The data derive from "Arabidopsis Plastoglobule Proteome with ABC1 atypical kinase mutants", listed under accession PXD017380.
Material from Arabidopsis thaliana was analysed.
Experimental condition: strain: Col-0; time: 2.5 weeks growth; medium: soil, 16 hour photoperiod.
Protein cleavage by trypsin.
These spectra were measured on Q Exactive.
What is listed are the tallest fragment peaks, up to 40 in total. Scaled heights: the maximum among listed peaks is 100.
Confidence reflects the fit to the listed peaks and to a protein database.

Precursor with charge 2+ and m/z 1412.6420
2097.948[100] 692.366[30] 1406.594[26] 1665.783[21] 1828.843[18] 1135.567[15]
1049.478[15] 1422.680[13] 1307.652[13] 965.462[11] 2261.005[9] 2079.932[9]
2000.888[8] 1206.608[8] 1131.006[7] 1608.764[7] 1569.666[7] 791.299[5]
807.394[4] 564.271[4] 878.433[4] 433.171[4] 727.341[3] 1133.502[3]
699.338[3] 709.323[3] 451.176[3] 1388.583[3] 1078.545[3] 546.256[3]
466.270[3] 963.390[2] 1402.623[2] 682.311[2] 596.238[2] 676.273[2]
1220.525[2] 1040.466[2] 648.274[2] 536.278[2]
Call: YLTGEYPGDYGWDTAGLSADPETFAK
Posterior probability: 99%
Elemental formula: C129H178N28O44
Monoisotopic mass: 2823.2552 Da
Matched intensity: 84%
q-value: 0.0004
Observed mass: 2823.269 Da
Stretches of unproven order: Y1-E5, G8-D9, P21-E22, T23-K26
Fragment annotation: 466.270 y4, 692.366 y6, 807.394 y7, 878.433 y8, 965.462 y9, 1078.545 y10, 1135.567 y11, 1206.608 y12, 1307.652 y13, 1422.680 y14, 1608.764 y15, 1665.783 y16, 1828.843 y17, 2000.888 y19, 2097.948 y20, 1049.478 y20^2, 2261.005 y21, 1131.006 y21^2, 564.271 b5, 727.341 b6, 2079.932 y20-H2O, 1040.466 y20-H2O^2, 546.256 b5-H2O, 709.323 b6-H2O, 536.278 a5, 699.338 a6, 433.171 internal YPGD, 676.273 internal PGDYGW